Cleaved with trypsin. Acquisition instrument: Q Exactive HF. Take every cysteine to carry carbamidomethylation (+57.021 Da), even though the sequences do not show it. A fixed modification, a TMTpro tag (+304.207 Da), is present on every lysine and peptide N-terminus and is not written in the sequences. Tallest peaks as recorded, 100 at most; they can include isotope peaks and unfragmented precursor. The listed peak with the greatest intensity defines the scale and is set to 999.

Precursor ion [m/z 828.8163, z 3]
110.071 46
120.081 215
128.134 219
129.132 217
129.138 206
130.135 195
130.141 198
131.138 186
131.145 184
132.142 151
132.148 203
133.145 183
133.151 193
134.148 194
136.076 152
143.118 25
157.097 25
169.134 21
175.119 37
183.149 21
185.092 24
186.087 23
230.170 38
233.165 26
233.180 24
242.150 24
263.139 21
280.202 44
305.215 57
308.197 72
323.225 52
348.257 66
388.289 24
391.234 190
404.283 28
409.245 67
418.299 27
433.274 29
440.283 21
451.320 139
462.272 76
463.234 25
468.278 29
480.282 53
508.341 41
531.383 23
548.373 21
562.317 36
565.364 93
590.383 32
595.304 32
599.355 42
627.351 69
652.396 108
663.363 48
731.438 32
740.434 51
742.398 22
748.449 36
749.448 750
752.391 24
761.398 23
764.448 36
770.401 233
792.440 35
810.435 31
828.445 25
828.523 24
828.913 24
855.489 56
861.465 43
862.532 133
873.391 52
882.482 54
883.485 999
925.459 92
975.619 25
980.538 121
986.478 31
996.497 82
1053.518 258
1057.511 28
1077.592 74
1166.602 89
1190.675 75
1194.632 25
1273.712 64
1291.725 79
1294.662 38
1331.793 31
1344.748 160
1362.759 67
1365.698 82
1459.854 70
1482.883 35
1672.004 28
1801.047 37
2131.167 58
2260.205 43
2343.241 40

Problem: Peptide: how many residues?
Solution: Length: 18 residues.

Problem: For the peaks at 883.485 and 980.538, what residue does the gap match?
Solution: The peaks are 97.053 apart, matching proline (P) with residue mass 97.053.

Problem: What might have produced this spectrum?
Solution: YSSQLPPLTAFILPSGGK [0.99]

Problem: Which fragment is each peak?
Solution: 451.320 (y1 +K), 508.341 (y2 +G), 565.364 (y3 +G), 652.396 (y4 +S), 749.448 (y5 +P), 862.532 (y6 +L), 975.619 (y7 +I), 468.278 (b1 +Y), 770.401 (b4 +SSQ), 883.485 (b5 +L), 980.538 (b6 +P), 1077.592 (b7 +P), 1190.675 (b8 +L), 1291.725 (b9 +T), 1362.759 (b10 +A), 731.438 (y5-18), 752.391 (b4-18), 1273.712 (b9-18), 1344.748 (b10-18), 440.283 (a1), 855.489 (a5), 157.097 (int. PS-28), 185.092 (int. PS), 242.150 (int. QL), 308.197 (int. LPP), 409.245 (int. PPLT), 480.282 (int. PPLTA), 627.351 (int. PPLTAF), 120.081 (F immonium), 136.076 (Y immonium), 305.215 (cleaved tag), 128.134 (reporter), 129.132 (reporter), 129.138 (reporter), 130.135 (reporter), 130.141 (reporter), 131.138 (reporter), 131.145 (reporter), 132.142 (reporter), 132.148 (reporter), 133.145 (reporter), 133.151 (reporter), 134.148 (reporter)

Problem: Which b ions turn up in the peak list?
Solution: b1, b4, b5, b6, b7, b8, b9 and b10.

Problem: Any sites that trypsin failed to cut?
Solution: There are none.

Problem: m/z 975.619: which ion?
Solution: The signal at m/z 975.619 is annotated y7: the last 7 residues (ILPSGGK), charge 1+.